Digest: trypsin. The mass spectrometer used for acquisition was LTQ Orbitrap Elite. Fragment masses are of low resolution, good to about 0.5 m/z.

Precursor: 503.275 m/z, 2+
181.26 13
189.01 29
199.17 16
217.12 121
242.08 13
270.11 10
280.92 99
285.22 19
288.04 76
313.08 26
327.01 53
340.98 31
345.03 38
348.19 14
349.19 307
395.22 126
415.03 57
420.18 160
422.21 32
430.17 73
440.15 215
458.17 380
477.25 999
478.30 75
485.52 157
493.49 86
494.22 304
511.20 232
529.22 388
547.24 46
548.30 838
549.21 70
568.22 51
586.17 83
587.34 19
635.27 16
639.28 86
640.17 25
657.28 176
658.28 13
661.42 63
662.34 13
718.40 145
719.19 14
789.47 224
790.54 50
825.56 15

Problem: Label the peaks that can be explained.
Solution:
ion	m/z
a2	189.01
b2	217.12
b3-H2O	270.11
b3	288.04
b4-H2O	327.01
b4	345.03
y3	349.19
y9++	395.22
y4	420.18
a5	430.17
b5-H2O	440.15
b5	458.17
y5	477.25
y5 iso1	478.30
prec-H2O++	494.22
b6-H2O	511.20
b6	529.22
y6	548.30
y6 iso1	549.21
b7-H2O	568.22
b7	586.17
b7 iso1	587.34
b8-H2O	639.28
b8-H2O iso1	640.17
b8	657.28
b8 iso1	658.28
y7	661.42
y7 iso1	662.34
y8	718.40
y9	789.47
y9 iso1	790.54

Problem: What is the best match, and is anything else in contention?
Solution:
- SEAGLAGAPAR[+6.0201] 99%

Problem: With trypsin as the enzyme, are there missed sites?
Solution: None.

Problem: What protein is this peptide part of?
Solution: AP-3 complex subunit sigma-1 (AP3S1, Q92572), residues 150 to 160.

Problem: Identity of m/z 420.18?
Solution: The peak at m/z 420.18 is the ion y4, which here means the last 4 residues (APAR), charge 1+.

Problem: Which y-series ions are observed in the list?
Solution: y3, y4, y5, y6, y7, y8 and y9.